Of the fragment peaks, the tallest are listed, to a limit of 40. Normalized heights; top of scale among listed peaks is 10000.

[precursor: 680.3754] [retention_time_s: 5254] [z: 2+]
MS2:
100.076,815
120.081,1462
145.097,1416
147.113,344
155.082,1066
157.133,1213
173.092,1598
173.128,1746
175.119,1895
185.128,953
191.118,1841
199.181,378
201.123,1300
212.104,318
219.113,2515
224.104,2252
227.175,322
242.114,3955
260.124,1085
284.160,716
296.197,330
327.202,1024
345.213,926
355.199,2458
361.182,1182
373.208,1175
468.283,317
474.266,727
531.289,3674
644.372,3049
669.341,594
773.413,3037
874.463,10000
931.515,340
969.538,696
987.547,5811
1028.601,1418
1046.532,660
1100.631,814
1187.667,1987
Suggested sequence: ATSLLTELGLGER, 99%
Molecular formula: C58H102N16O21
Monoisotopic mass: 1358.7405 Da
Bond coverage: 10 of 12
Observed mass: 1358.736 Da
Stretches of unproven order: A1-T2, G11-E12
Peaks accounted for: [(175.119, "y1"), (361.182, "y3"), (474.266, "y4"), (531.289, "y5"), (644.372, "y6"), (773.413, "y7"), (874.463, "y8"), (987.547, "y9"), (1100.631, "y10"), (1187.667, "y11"), (173.092, "b2"), (260.124, "b3"), (373.208, "b4"), (969.538, "y9-H2O"), (155.082, "b2-H2O"), (242.114, "b3-H2O"), (355.199, "b4-H2O"), (468.283, "b5-H2O"), (145.097, "a2"), (345.213, "a4"), (173.128, "int. SL-CO"), (199.181, "int. LL-CO"), (201.123, "int. SL"), (227.175, "int. LL")]

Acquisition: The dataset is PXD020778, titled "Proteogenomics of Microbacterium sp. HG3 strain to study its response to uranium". Organism of origin: Microbacterium sp. Recorded for this sample: strain: HG3. Protease for the digest: trypsin. The spectra were recorded on Q Exactive HF.